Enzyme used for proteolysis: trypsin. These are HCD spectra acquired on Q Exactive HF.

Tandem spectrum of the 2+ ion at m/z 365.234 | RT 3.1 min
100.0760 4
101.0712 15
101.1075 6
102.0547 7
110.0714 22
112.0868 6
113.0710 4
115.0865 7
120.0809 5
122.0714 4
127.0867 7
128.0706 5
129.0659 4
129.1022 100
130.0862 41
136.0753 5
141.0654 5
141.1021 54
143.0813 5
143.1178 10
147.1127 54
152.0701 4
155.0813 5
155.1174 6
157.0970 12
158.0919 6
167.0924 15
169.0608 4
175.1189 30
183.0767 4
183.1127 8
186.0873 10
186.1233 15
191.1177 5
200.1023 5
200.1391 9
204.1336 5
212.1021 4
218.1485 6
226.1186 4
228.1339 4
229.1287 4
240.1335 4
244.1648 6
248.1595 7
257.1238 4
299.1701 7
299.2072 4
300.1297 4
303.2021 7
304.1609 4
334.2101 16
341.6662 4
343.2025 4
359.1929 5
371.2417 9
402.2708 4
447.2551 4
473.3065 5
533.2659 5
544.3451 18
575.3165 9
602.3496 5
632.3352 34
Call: [+57.0215]-KAAVGVK, fairly high, 85%; or K[+57.0215]AAVGVK, very low, 5%
Too few site-determining ions to place the modification firmly.
PTMs: carbamidomethylation on the N-terminus
Chemical formula: C32H60N10O9
Cleavages seen: 5 of 6
Protein's organism: Homo sapiens
Peak labels, assuming the first: 129.10 y1-H2O; 147.11 y1; 130.09 y1-NH3; 544.35 y6; 186.12 b1; 299.17 int. AAVG; 303.20 y3; 101.11 immonium K; 473.31 y5; 228.13 int. AVG; 402.27 y4; 240.13 b2-NH3